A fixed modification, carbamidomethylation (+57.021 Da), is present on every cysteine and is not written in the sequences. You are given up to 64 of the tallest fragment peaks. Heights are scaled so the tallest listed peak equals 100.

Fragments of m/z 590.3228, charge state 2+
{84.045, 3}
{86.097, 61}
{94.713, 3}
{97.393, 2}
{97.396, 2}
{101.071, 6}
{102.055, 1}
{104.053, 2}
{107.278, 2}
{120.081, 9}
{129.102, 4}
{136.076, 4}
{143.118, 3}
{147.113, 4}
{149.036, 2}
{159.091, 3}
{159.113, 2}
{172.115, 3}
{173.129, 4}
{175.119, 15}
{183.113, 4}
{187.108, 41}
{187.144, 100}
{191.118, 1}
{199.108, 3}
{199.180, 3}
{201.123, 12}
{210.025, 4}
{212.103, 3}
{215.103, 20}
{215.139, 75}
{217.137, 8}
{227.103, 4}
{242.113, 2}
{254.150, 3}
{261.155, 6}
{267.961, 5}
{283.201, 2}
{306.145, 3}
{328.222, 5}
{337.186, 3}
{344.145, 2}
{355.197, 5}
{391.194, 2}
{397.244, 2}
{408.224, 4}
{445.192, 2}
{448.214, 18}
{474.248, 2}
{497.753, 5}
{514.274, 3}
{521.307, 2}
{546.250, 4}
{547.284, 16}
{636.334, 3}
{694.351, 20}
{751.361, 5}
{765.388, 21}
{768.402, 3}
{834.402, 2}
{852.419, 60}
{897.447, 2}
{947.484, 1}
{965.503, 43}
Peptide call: TLISAFVGTDR
How sure: very likely, 85%
Lower-ranked matches: TIISAFVGTDR - long shot, 10%
Chemical formula: C52H86N14O17
Theoretical neutral mass: 1178.6295 Da
Explained intensity: 71%
Peak identities for the leading candidate: imm(L/I) (86.097); imm(F) (120.081); int IS-CO (173.129); y1 (175.119); int IS-H2O (183.113); a2 (187.144); int IS (201.123); b2 (215.139); int SAF (306.145); b3 (328.222); y3 (391.194); b4-H2O (397.244); y4 (448.214); y9-H2O(2+) (474.248); y5 (547.284); y6 (694.351); y7 (765.388); y8-H2O (834.402); y8 (852.419); y9 (965.503)

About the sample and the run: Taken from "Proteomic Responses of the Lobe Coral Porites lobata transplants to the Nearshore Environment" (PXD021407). This sample is of Porites lobata origin. The protease used was trypsin. The spectra come from Q Exactive, and fragmentation was by HCD.